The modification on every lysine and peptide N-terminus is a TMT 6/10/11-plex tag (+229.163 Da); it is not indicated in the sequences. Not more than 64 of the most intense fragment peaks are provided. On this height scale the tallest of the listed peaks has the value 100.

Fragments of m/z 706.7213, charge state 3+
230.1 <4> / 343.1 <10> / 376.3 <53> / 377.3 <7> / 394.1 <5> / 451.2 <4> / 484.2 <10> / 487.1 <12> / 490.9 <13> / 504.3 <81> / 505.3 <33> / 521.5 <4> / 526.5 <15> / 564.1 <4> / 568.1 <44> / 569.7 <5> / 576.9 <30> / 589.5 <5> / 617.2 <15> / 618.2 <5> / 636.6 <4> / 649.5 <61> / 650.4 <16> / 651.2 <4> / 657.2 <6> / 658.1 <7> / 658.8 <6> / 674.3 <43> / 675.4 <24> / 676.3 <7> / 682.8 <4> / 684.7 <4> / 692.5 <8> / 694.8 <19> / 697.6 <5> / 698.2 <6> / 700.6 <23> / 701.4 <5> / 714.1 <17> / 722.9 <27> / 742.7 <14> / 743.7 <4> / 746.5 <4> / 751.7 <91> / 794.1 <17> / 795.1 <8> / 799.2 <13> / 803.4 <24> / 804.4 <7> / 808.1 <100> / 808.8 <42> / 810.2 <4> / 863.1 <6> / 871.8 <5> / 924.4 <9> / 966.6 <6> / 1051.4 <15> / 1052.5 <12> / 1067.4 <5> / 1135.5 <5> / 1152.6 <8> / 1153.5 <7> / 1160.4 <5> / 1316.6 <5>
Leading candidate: IPQPEEGATYEGIQK (moderate, 80%); alternatively LPQPEEGATYEGIQK (very low, 15%)
Mass alone cannot separate the I and L versions.
Measured neutral mass: 2117.142 Da
Assignments under the best match: y(1) 376.3, y(2) 504.3, y(3) 617.2, y(4) 674.3, y(5) 803.4, y(6) 966.6, y(6)(2+) 484.2, y(7) 1067.4, y(8)(2+) 569.7, b(1) 343.1, b(3) 568.1, b(7)(2+) 490.9, b(8) 1051.4, b(8)(2+) 526.5, b(9) 1152.6, b(9)(2+) 576.9, b(10)(2+) 658.1, b(11)(2+) 722.9, b(12)(2+) 751.7, b(13)(2+) 808.1, b(14)(2+) 871.8, y(2)-NH3 487.1, y(4)-NH3 657.2, b(9)-NH3 1135.5, b(10)-H2O(2+) 649.5, b(13)-H2O(2+) or b(13)-NH3(2+) 799.2, prec-H2O(3+) 700.6, y(1) iso1 377.3, y(2) iso1 505.3, y(3) iso1 618.2, y(4) iso1 675.4, y(5) iso1 804.4, b(9) iso1 1153.5

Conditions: The material is from Homo sapiens. Experimental condition: material: nuclear lysate; extract: streptavidin enrichment of biotin-tagged chromatin proteins. Proteins were proteolysed with trypsin. Mass spectrometer LTQ Orbitrap, fragmentation CID. Fragment m/z values are accurate only to about 0.5.